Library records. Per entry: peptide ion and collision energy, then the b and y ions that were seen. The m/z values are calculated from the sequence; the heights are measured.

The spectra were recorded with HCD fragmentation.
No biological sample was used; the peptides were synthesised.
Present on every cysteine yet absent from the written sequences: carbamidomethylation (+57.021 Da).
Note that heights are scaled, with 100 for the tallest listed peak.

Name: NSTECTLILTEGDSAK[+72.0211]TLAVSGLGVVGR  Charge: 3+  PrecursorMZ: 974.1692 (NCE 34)
175.119 = 15.2 <y1>
202.082 = 5.3 <b2>
232.140 = 14.4 <y2>
303.130 = 1.4 <b3>
331.209 = 15.4 <y3>
430.277 = 8.3 <y4>
432.173 = 5.2 <b4>
487.299 = 22.0 <y5>
600.383 = 9.1 <y6>
657.404 = 40.5 <y7>
744.436 = 70.6 <y8>
843.505 = 48.2 <y9>
914.542 = 61.1 <y10>
1003.983 = 100.0 <b18++>
1027.626 = 30.6 <y11>
1128.674 = 38.4 <y12>
1133.551 = 2.0 <b10>
1328.790 = 12.0 <y13>
1399.827 = 3.9 <y14>
1486.859 = 2.3 <y15>

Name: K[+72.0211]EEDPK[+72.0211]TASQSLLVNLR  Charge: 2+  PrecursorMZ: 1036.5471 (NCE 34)
175.119 = 81.6 <y1>
288.203 = 33.9 <y2>
330.166 = 97.5 <b2>
402.246 = 100.0 <y3>
459.209 = 66.6 <b3>
501.314 = 60.9 <y4>
574.235 = 55.6 <b4>
614.398 = 49.9 <y5>
727.482 = 18.3 <y6>
749.933 = 21.3 <y13++>
814.515 = 43.5 <y7>
942.573 = 25.0 <y8>
972.452 = 12.4 <b7>
1029.605 = 80.3 <y9>
1043.489 = 17.6 <b8>
1100.642 = 78.9 <y10>
1201.690 = 89.5 <y11>
1498.859 = 70.2 <y13>
1613.886 = 10.8 <y14>

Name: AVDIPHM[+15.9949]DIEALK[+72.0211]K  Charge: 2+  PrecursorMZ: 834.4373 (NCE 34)
147.113 = 38.6 <y1>
171.113 = 31.8 <b2>
286.140 = 100.0 <b3>
347.229 = 48.4 <y2>
448.203 = 14.0 <b8++>
460.313 = 5.5 <y3>
531.350 = 7.6 <y4>
586.803 = 13.1 <y9++>
635.329 = 42.3 <y10++>
660.393 = 6.4 <y5>
773.477 = 6.6 <y6>
888.504 = 10.5 <y7>
1035.539 = 8.6 <y8>
1137.525 = 5.5 <b10>
1172.598 = 6.7 <y9>
1208.562 = 6.6 <b11>
1269.651 = 25.9 <y10>
1321.646 = 10.4 <b12>

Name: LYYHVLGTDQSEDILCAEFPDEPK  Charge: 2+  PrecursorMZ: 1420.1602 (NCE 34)
147.113 = 16.3 <y1>
244.166 = 80.9 <y2>
577.277 = 72.0 <b4>
585.288 = 100.0 <y5>
676.345 = 54.7 <b5>
732.356 = 43.3 <y6>

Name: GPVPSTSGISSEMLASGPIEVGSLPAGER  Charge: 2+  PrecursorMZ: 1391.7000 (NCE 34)
155.081 = 28.1 <b2>
175.119 = 30.9 <y1>
254.150 = 14.7 <b3>
361.183 = 8.8 <y3>
432.220 = 13.1 <y4>
438.235 = 8.7 <b5>
529.273 = 100.0 <y5>
539.282 = 9.3 <b6>
642.357 = 18.6 <y6>
729.389 = 9.6 <y7>
786.410 = 73.4 <y8>
796.420 = 13.5 <b9>
885.479 = 40.3 <y9>
1014.521 = 29.0 <y10>
1224.658 = 35.2 <y12>
1281.680 = 57.8 <y13>
1368.712 = 76.8 <y14>
1439.749 = 58.3 <y15>
1552.833 = 30.9 <y16>
1683.873 = 17.0 <y17>
1899.948 = 15.9 <y19>
1986.980 = 25.7 <y20>

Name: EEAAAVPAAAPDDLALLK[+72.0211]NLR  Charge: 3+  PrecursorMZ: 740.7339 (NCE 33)
175.119 = 19.1 <y1>
259.092 = 22.2 <b2>
288.203 = 9.8 <y2>
330.130 = 13.1 <b3>
358.227 = 5.0 <y5++>
401.167 = 18.7 <b4>
402.246 = 24.5 <y3>
414.769 = 3.8 <y6++>
472.204 = 25.7 <b5>
571.272 = 25.8 <b6>
602.362 = 47.8 <y4>
670.383 = 12.5 <y11++>
705.901 = 4.0 <y12++>
715.446 = 58.5 <y5>
739.362 = 6.2 <b8>
810.399 = 5.5 <b9>
825.465 = 13.0 <y15++>
828.530 = 57.9 <y6>
881.436 = 5.3 <b10>
899.567 = 62.6 <y7>
1012.651 = 16.5 <y8>
1127.678 = 17.6 <y9>
1242.705 = 14.4 <y10>
1339.758 = 100.0 <y11>
1410.795 = 12.0 <y12>
1481.832 = 9.7 <y13>
1552.869 = 3.6 <y14>

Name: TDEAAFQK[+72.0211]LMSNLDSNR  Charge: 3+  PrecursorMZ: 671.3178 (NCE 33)
175.119 = 30.9 <y1>
217.082 = 37.2 <b2>
346.124 = 15.1 <b3>
376.194 = 43.9 <y3>
417.162 = 16.3 <b4>
482.225 = 13.4 <b8++>
488.199 = 15.2 <b5>
491.221 = 37.6 <y4>
604.305 = 26.1 <y5>
635.267 = 11.4 <b6>
718.348 = 28.1 <y6>
763.326 = 14.1 <b7>
805.380 = 100.0 <y7>
936.420 = 91.3 <y8>
963.442 = 20.6 <b8>
1049.504 = 39.5 <y9>
1076.526 = 7.0 <b9>
1249.620 = 13.7 <y10>